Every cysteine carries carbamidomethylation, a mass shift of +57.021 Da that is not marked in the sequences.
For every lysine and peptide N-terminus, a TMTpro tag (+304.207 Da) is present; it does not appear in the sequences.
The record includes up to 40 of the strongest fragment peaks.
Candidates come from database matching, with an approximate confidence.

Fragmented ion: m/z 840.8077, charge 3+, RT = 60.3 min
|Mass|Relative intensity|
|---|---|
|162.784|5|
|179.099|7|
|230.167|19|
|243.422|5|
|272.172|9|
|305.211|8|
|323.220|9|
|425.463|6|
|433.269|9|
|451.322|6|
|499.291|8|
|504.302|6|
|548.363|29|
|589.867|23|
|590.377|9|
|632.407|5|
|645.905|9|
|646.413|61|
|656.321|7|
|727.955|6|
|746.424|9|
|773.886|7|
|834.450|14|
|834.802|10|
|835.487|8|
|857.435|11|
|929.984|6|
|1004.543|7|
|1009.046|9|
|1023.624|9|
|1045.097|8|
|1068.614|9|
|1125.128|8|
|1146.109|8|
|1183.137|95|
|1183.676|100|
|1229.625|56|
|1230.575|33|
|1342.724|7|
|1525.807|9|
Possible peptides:
* QAIKELPQFATGENLPR: very strong
Error: -13.7 ppm
Backbone bonds with an ion: 8 of 16
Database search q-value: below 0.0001
Stretches of unproven order: I3-E5, P7-F9, A10-E13, P16-R17
Fragment assignments:
272.172	y2
305.211	tag ion
433.269	b1
499.291	y4
504.302	b2
589.867	b5^2+
646.413	b6^2+
834.802	p-18^3+
857.435	y8
1009.046	y15^2+
1068.614	b14^2+
1125.128	b15^2+
1229.625	y11
1342.724	y12

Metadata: Organisms in this study: Homo sapiens and Bos taurus. Tryptic digests labelled with TMTpro, quenched/treated with Tris, hydroxylamine or methylamine (or methanol, ammonium hydroxide for protein mix, 3 h); channels pooled and phosphopeptides enriched with magnetic Zr IMAC beads; LC-MS/MS on Orbitrap Ascend. Experimental condition: strain: Expi293; material: cell line tryptic peptides; treatment: Tris quench. Digested with trypsin. Mass spectrometer: Orbitrap Ascend. Fragmentation method: HCD.